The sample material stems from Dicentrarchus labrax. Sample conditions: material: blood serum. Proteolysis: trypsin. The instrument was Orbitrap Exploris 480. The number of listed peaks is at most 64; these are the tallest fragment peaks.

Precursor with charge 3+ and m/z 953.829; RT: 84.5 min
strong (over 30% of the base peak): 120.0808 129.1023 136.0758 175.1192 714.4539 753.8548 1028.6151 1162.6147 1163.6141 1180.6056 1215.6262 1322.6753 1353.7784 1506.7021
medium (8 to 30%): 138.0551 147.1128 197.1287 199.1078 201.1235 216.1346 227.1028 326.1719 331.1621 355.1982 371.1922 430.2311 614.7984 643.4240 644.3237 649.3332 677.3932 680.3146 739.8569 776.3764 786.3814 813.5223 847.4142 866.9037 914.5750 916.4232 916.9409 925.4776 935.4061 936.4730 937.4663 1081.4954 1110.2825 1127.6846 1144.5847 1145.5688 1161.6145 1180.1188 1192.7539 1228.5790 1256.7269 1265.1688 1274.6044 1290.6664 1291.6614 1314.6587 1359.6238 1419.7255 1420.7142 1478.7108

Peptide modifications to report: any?
None to report.

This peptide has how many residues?
25 residues in total.

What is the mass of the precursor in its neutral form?
2858.465 Da [(m/z − 1.00728) × 3].

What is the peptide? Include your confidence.
#1 SKDVAAQQREDMFPEVNTVALILER (99%)

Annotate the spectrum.
120.08: immonium F, 175.12: y1, 199.11: b2-NH3, 201.12: int(TV), 216.13: b2, 227.10: int(PE), 326.17: int(PEV), 331.16: b3, 430.23: b4, 614.80: b11^2+, 643.42: y5, 677.39: y12^2+, 680.31: b12^2+, 714.45: y6, 753.85: b13^2+, 813.52: y7, 866.90: b15^2+, 914.58: y8, 1028.62: y9, 1127.68: y10, 1144.58: y19^2+, 1180.12: y20^2+, 1215.63: y21^2+, 1228.58: b11, 1256.73: y11, 1265.17: y22^2+, 1322.68: y23^2+, 1353.78: y12, 1359.62: b12, 1478.71: a13, 1506.70: b13

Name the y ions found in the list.
y1, y5, y6, y7, y8, y9, y10, y11, y12, y19, y20, y21, y22 and y23.